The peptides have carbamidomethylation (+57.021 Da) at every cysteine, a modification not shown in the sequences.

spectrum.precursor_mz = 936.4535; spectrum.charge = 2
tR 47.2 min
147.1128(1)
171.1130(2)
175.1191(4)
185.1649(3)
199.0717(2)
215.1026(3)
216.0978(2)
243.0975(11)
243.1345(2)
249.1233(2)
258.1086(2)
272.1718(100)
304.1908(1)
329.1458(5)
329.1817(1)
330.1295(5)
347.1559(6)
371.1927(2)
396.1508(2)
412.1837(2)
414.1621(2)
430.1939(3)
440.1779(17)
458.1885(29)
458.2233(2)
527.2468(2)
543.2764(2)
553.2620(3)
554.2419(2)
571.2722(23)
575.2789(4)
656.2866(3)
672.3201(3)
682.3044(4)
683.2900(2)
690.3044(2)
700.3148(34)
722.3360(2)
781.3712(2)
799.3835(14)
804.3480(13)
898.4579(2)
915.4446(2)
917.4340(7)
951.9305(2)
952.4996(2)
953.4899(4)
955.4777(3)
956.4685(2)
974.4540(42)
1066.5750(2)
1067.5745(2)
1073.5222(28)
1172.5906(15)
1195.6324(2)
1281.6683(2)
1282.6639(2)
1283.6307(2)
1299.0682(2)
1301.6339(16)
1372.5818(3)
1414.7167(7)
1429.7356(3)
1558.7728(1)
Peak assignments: y1+ +R (175.12) | y2+ +P (272.17) | y5+ +TSD (575.28) | y6+ +D (690.30) | y7+ +N (804.35) | y8+ +I (917.43) | y9+ +G (974.45) | y10+ +V (1073.52) | y11+ +V (1172.59) | y12+ +E (1301.63) | y13+ +L (1414.72) | b2+ +(+26)-TD (243.10) | b3+ +S (330.13) | b4+ +Q (458.19) | b5+ +L (571.27) | b6+ +E (700.31) | b7+ +V (799.38) | b8+ +V (898.46) | b9+ +G (955.48) | y12-H2O+ (1283.63) | b4-H2O+ (440.18) | b5-H2O+ (553.26) | b5-NH3+ (554.24) | b6-H2O+ (682.30) | b6-NH3+ (683.29) | b7-H2O+ (781.37) | a2+ (215.10) | a4+ (430.19) | a5+ (543.28) | a6+ (672.32) | internal GI (171.11) | internal SQ (216.10) | internal LE (243.13) | internal SQL (329.18) | internal QLE (371.19) | internal SQLE (458.22)
Interpretation: (+26)-TDSQLEVVGINDTSDPR
Chance of being right: 0.75
Alternatives: other, probability 0.25
Measured neutral mass: 1870.892 Da

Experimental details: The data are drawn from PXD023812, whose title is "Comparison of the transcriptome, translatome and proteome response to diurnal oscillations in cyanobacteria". Source organism: Synechocystis sp. PCC 6803 substr. GT-I. The sample: strain: PCC 6803 substrain GT-I; material: cells; medium: BG-11; setting: turbidostat photobioreactor, artificial day-night light regime, 7% CO2. The proteins underwent trypsin digestion. Which instrument and fragmentation? Q Exactive HF and HCD.